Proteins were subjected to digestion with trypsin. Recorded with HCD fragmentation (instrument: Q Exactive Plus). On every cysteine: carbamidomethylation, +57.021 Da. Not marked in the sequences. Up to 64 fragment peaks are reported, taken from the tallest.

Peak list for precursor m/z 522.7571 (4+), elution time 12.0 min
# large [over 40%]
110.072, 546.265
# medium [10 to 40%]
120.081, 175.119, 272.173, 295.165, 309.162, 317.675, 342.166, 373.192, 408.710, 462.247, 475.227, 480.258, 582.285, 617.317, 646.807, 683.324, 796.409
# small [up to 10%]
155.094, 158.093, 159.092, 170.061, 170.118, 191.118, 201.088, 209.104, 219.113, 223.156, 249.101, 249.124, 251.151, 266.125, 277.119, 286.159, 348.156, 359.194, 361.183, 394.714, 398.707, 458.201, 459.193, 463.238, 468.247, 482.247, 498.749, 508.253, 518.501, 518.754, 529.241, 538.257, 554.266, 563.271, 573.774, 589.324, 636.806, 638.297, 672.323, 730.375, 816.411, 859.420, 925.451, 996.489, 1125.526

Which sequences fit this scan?
HQK(+86.04)HQAFEAELHANADR, probable

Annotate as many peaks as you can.
immonium H at 110.072, immonium F at 120.081, y1-NH3 at 158.093, y1 at 175.119, int AF-CO at 191.118, int EA at 201.088, int HA at 209.104, int AF at 219.113, int LH-CO at 223.156, b2-NH3 at 249.101, int FE-CO at 249.124, int LH at 251.151, b2 at 266.125, int FE at 277.119, b4^2+ at 309.162, y6^2+ at 342.166, int AFE at 348.156, y3 at 361.183, b5^2+ at 373.192, y7^2+ at 398.707, b6^2+ at 408.710, y4-NH3 at 458.201, b3-H2O at 462.247, y4 at 475.227, b3 at 480.258, b7^2+ at 482.247, y9^2+ at 498.749, p-NH3^4+ at 518.501, p-NH3^4+ M+1 at 518.754, y5-NH3 at 529.241, b8-NH3^2+ at 538.257, y5 at 546.265, y10-H2O^2+ at 554.266, y10^2+ at 563.271, b9-NH3^2+ at 573.774, b9^2+ at 582.285, a4 at 589.324, b4 at 617.317, y11^2+ at 636.806, b10-NH3^2+ at 638.297, b10^2+ at 646.807, y12^2+ at 672.323, y6 at 683.324, y7 at 796.409, b6 at 816.411, y8 at 925.451, y9 at 996.489, y10 at 1125.526

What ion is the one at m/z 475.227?
m/z 475.227 corresponds to y4, i.e. the last 4 residues (NADR), charge 1+.

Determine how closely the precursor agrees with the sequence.
The calculated m/z comes out at 522.7556, for an error of +2.9 ppm.

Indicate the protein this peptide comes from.
Spectrin alpha chain, non-erythrocytic 1 (Sptan1, P16546), residues 1589 to 1605.

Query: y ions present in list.
y1, y3, y4, y5, y6, y7, y8, y9, y10, y11 and y12.